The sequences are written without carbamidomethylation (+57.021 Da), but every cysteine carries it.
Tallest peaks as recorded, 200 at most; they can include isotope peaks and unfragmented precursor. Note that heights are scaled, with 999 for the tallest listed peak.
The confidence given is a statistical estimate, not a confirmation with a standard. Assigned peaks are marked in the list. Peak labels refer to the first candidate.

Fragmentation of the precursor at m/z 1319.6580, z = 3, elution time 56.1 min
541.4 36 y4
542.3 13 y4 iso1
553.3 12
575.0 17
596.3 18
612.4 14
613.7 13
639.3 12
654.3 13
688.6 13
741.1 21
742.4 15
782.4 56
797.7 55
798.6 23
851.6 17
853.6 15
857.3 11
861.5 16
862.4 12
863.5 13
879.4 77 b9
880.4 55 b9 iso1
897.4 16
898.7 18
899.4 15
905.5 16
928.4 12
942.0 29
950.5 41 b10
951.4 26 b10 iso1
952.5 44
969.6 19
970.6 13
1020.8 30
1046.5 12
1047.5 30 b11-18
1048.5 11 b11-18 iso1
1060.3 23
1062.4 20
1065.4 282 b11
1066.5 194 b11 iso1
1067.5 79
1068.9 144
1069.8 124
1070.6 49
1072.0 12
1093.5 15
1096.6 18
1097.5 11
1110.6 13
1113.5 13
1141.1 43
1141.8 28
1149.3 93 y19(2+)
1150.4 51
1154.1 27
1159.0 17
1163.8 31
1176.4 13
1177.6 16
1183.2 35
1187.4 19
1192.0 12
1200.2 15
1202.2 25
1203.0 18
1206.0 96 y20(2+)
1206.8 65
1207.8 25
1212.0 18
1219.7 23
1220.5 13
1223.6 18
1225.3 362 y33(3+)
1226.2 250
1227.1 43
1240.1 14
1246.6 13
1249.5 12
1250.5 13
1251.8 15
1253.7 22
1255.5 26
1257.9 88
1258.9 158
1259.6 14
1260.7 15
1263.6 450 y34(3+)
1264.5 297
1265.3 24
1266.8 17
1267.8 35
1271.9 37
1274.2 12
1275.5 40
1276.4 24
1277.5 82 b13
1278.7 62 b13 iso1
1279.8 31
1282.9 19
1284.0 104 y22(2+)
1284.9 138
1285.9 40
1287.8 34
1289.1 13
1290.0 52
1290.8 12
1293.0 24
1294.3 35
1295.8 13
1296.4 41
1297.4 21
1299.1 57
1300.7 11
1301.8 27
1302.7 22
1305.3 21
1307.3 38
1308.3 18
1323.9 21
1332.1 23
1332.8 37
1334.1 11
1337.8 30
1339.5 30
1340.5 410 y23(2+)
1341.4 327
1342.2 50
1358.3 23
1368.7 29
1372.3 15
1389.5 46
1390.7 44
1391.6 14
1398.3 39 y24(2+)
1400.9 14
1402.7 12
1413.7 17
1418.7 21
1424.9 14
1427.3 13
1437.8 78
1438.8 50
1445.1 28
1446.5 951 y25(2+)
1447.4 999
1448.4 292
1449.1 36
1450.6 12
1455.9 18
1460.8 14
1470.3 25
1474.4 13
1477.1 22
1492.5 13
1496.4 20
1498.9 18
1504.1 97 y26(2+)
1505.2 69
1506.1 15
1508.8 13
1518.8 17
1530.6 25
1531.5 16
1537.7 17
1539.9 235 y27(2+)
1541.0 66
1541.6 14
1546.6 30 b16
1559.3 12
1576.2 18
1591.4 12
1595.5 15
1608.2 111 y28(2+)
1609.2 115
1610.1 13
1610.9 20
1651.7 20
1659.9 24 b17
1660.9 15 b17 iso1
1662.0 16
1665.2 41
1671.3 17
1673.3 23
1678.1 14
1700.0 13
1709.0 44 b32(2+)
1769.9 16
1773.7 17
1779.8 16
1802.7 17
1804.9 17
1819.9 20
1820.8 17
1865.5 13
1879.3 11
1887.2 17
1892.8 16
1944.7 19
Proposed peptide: APDAGGCLHADPDLGVLCPTGCQLQEALLQ[+0.9840]QERPIR, 0.30; alternatively APDAGGCLHADPDLGVLCPTGCQ[+0.9840]LQEALLQQERPIR, 0.20; alternatively APDAGGCLHADPDLGVLCPTGCQLQEALLQQ[+0.9840]ERPIR, 0.20; alternatively APDAGGCLHADPDLGVLCPTGCQLQ[+0.9840]EALLQQERPIR, 0.15
Positional isomers that this scan does not fully resolve.
Protein: Fibrinogen beta chain (FGB, P02675)

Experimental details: Species: Homo sapiens. Tissue was decellularized with 1% Triton X-100 and then 2% deoxycholate. The ECM was solubilized in deoxycholate, reduced, alkylated, trypsin-digested and desalted on C18 tips. Label-free LC-MS/MS was run on an LTQ Orbitrap Velos. The protein sample was treated with trypsin for digestion. Fragmentation: CID; instrument: LTQ Orbitrap Velos. The fragment scans are low resolution (about ±0.5 m/z).